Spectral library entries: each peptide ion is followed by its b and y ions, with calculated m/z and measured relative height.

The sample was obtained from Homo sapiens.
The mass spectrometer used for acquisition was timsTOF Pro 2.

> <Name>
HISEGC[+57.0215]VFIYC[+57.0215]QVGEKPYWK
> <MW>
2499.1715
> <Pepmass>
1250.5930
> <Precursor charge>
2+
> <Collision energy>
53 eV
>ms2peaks
1206.561(23) b10, 1043.498(23) b9, 930.414(48) b8, 783.345(100) b7, 721.403(52) y5
593.308(23) y4, 333.192(27) y2

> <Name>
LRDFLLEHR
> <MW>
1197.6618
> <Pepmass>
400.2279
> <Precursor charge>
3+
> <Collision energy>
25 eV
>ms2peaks
929.484(7) y7, 758.456(7) b6, 645.372(57) b5, 554.305(56) y4, 532.288(100) b4
465.246(16) y7^2, 441.220(73) y3, 385.219(36) b3, 312.178(44) y2

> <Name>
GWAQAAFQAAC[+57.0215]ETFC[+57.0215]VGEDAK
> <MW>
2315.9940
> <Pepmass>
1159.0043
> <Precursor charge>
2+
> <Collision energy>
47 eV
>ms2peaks
1585.662(9) y14, 1457.604(37) y13, 1386.566(37) y12, 1315.529(20) y11, 1291.552(54) b12
1162.510(43) b11, 1155.499(13) y10, 1026.456(60) y9, 1002.479(31) b10, 931.442(21) b9
925.408(35) y8, 860.405(9) b8, 778.340(9) y7, 732.346(32) b7, 618.309(45) y6
585.278(78) b6, 519.241(100) y5, 514.241(63) b5, 462.219(24) y4, 443.204(40) b4

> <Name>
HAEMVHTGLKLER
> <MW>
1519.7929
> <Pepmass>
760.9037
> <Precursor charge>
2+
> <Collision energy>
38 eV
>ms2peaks
1383.741(49) y12, 1312.704(100) y11, 1183.662(44) y10, 1104.562(34) b10, 1052.621(85) y9
976.467(55) b9, 953.553(69) y8, 816.494(47) y7, 806.361(69) b7, 715.446(38) y6
705.314(42) b6, 568.255(70) b5, 469.186(58) b4, 338.146(75) b3

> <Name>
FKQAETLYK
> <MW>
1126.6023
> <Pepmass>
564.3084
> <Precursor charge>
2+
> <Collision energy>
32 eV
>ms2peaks
852.446(86) y7, 818.441(11) b7, 724.388(100) y6, 705.357(75) b6, 653.350(78) y5
524.308(81) y4, 475.266(9) b4, 423.260(23) y3, 404.229(58) b3, 310.176(64) y2
276.171(41) b2

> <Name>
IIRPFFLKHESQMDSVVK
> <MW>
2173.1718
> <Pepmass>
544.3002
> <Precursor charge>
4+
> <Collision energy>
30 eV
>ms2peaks
1159.541(12) y10, 1022.482(46) y9, 1015.645(18) b8, 915.472(39) b15^2, 893.440(32) y8
887.550(49) b7, 871.956(14) b14^2, 774.466(22) b6, 684.893(32) b11^2, 678.349(26) y6
641.377(52) b10^2, 627.398(26) b5, 580.274(21) y10^2, 576.856(49) b9^2, 547.309(34) y5
511.745(45) y9^2, 432.282(100) y4, 387.737(14) b6^2, 383.277(39) b3, 345.250(33) y3
246.181(47) y2

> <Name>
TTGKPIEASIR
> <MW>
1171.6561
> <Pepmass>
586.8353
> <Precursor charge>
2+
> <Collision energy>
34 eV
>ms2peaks
1071.616(3) y10, 970.568(9) y9, 913.547(6) y8, 885.468(1) b9, 785.452(100) y7
727.398(3) b7, 688.399(17) y6, 598.356(1) b6, 575.315(18) y5, 485.272(4) b5
446.272(19) y4, 388.219(4) b4, 375.235(5) y3, 288.203(4) y2

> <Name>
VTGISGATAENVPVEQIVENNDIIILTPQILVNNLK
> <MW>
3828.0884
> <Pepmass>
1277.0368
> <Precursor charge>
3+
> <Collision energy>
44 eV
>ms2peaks
1666.865(17) b17, 1478.930(92) y13, 1365.846(67) y12, 1365.276(44) y24^2, 1296.679(16) b14
1252.762(76) y11, 1139.678(17) y10, 1100.558(36) b12, 1038.631(76) y9, 1001.490(21) b11
887.447(35) b10, 758.404(81) b9, 700.435(33) y6, 687.367(46) b8, 587.351(100) y5
488.283(52) y4, 458.261(57) b5